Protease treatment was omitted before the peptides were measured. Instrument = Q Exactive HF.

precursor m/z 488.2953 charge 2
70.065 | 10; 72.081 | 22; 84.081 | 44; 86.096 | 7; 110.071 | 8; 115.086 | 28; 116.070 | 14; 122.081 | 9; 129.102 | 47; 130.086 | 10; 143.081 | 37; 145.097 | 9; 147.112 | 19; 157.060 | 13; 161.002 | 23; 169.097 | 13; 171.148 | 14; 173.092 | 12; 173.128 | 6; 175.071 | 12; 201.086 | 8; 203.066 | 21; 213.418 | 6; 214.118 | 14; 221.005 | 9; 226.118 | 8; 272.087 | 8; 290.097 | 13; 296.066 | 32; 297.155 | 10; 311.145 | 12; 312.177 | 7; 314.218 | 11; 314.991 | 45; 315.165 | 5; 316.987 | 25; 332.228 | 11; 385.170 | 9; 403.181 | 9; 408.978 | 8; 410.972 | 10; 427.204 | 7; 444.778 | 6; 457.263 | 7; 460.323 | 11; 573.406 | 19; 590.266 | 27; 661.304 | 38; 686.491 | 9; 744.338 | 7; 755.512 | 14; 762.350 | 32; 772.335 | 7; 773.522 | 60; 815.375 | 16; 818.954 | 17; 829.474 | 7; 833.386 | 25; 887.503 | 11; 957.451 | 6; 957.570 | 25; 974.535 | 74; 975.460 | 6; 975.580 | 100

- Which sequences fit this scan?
  SDSLIKGKK
Posterior probability: 99%

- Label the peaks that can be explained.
  y1	147.112
y3	332.228
y4	460.323
y5	573.406
y6	686.491
y7	773.522
y8^2	444.778
b2	203.066
b3	290.097
b4	403.181
b8	829.474
y1-H2O	129.102
y1-NH3	130.086
y3-H2O	314.218
y7-H2O	755.512
b3-H2O	272.087
b4-H2O	385.170
a2	175.071
p	975.580
imm K-NH3	84.081
imm L/I	86.096

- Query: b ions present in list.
  b2, b3, b4 and b8.

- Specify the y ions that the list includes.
  y1, y3, y4, y5, y6, y7 and y8.

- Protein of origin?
  Prohibitin-2 (PHB2, Q99623, Homo sapiens), residues 291 to 299.